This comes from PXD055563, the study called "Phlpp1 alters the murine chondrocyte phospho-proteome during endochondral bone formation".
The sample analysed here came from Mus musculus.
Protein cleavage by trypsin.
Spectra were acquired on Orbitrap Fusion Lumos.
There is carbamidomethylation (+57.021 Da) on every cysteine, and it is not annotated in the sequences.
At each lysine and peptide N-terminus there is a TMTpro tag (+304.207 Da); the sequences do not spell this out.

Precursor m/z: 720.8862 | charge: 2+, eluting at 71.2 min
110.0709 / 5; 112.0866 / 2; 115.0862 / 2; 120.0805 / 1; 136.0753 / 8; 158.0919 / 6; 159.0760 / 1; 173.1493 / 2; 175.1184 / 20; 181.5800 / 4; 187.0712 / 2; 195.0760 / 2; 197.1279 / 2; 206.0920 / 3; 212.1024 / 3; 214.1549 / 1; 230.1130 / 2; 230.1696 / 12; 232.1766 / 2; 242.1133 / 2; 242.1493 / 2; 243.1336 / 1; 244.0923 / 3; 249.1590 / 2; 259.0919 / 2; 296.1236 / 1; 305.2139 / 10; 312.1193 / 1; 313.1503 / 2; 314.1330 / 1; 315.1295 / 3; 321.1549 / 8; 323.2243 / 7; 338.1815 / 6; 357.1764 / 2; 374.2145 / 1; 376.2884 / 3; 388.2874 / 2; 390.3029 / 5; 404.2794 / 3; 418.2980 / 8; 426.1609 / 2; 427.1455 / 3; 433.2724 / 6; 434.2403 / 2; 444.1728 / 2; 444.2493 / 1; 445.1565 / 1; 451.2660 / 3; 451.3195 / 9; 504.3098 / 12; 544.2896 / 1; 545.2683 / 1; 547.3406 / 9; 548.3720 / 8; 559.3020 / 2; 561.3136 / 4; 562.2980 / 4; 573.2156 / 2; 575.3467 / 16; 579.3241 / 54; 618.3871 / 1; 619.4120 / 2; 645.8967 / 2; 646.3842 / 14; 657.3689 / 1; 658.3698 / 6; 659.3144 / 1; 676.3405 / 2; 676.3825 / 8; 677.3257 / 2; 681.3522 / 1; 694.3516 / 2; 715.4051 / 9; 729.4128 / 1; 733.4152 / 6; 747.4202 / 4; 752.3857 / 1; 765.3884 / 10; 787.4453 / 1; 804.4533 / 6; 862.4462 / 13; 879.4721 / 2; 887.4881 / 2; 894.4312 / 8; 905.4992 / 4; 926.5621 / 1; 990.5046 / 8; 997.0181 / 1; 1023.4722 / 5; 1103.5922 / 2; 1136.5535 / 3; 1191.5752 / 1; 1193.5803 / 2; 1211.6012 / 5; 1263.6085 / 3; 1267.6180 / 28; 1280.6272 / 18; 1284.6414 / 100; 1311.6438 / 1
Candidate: LEEADQLYR
Reliability: confident, 99%
Error: -0.2 ppm; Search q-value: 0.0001; Protein: Protein O-mannosyl-transferase TMTC3 (Tmtc3, Q8BRH0); Protein positions: 550-558; Taxon: Mus musculus
Annotation:
112.0866	R-NH3 immonium
136.0753	Y immonium
158.0919	y1-NH3
175.1184	y1
305.2139	tag ion
315.1295	int. ADQ
321.1549	y2-NH3
338.1815	y2
357.1764	int. DQL
390.3029	a1
418.2980	b1
434.2403	y3-NH3
444.1728	int. EADQ
445.1565	int. EEAD
451.2660	y3
547.3406	b2
561.3136	y4-H2O
562.2980	y4-NH3
579.3241	y4
658.3698	b3-H2O
676.3405	y5-H2O
676.3825	b3
677.3257	y5-NH3
694.3516	y5
729.4128	b4-H2O
747.4202	b4
765.3884	y6
862.4462	b5
894.4312	y7
990.5046	b6
1023.4722	y8
1103.5922	b7